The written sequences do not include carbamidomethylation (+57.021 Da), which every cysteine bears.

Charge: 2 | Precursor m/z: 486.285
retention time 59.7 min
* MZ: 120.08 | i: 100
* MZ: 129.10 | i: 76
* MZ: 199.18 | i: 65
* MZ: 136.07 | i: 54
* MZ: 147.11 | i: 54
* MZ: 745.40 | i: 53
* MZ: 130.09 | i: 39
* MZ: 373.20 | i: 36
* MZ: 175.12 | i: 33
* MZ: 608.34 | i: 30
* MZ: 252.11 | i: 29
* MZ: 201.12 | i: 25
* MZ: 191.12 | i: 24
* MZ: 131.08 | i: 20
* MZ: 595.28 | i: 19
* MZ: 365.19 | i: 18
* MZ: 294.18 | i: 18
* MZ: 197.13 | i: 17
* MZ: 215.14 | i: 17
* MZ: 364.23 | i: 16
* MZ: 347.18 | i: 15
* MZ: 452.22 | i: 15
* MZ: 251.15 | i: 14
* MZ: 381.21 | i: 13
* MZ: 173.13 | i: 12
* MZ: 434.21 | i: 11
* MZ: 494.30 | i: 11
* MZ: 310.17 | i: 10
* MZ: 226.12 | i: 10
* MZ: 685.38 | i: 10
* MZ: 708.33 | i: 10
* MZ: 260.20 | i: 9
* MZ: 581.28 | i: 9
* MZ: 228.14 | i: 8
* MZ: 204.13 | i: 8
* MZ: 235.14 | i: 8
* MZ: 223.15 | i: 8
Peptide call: LIHNLSFK
Match confidence: confident, 99%
Other possibilities: n/a
Modifications: none | Chemical formula: C46H74N12O11 | Calculated mass: 970.5600 Da | Intensity explained: 69% | From protein: N-sulfoglucosamine sulfohydrolase (Sgsh, A0A8I5ZZ84) | Neutral mass: 970.555 Da
Peak assignments:
ion	m/z
y1+	147.11
y2+	294.18
y3+	381.21
y4+	494.30
y5+	608.34
y6+	745.40
y6++	373.20
b3+	364.23
y1-H2O+	129.10
y1-NH3+	130.09
a2+	199.18
LS-CO internal	173.13
LS internal	201.12
IH-CO internal	223.15
NL internal	228.14
IH internal	251.15
HN internal	252.11
IHN internal	365.19
HNLS internal	452.22
immonium F	120.08

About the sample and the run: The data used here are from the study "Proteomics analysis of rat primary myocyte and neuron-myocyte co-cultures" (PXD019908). This sample is of Rattus norvegicus origin. The study asks how sympathetic neurons affect cardiomyocyte network dynamics and conduction, using neonatal rat cardiomyocyte monocultures and sympathetic stellate neuron–cardiomyocyte co-cultures. Label-free proteomics compared co-cultures with myocyte monocultures. Only the co-culture runs are in this set. Protein digestion was performed with trypsin. The mass spectrometer was Q Exactive.